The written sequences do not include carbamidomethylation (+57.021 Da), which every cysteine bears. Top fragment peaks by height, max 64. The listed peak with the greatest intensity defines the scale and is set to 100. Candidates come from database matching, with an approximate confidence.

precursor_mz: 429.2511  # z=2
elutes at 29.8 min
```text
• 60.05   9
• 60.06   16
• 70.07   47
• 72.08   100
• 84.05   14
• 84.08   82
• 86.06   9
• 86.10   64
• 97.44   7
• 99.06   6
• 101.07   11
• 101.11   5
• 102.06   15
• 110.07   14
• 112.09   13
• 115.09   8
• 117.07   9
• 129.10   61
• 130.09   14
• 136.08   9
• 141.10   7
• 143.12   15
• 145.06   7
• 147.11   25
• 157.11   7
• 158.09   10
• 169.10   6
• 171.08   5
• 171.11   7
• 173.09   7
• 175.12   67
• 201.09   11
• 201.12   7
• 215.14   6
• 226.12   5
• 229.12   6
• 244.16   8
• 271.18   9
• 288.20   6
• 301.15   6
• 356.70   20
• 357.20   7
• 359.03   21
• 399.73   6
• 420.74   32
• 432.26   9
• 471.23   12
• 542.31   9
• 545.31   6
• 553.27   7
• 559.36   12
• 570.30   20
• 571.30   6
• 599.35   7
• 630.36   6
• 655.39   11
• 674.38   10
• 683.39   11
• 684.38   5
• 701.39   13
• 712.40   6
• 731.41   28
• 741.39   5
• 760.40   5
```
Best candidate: RAENVLR, secure, 99%
Modifications: none
Molecular formula: C35H64N14O11
Theoretical neutral mass: 856.4879 Da
Error: -0.3 ppm
Matched intensity: 41%
Protein match: RAS protein activator like 2 (Rasal2, E9PW37)
Position in protein: 313-319
Protein's organism: Mus musculus
Neutral mass: 856.488 Da
Order taken from the database: E3-N4
Annotated peaks: 72.08 is immonium V; 84.05 is immonium E-H2O; 86.10 is immonium L/I; 102.06 is immonium E; 112.09 is immonium R-NH3; 157.11 is y_1-H2O+; 158.09 is y_1-NH3+; 175.12 is y_1+; 271.18 is y_2-NH3+; 288.20 is y_2+; 420.74 is parent-NH3++; 471.23 is b_4+; 553.27 is b_5-NH3+; 570.30 is b_5+; 630.36 is y_5+; 655.39 is a_6+; 683.39 is b_6+; 701.39 is y_6+

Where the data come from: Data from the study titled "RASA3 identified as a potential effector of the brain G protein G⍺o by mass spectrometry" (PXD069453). The specimen is from Mus musculus. Sample details: material: whole brain lysate immunoprecipitate; treatment: anti-Gαo IP, GDP; dose: 100 µM nucleotide; extract: gel plug in-gel tryptic digest. enzyme=trypsin. The measurements used Q Exactive Plus as the mass spectrometer and HCD for fragmentation.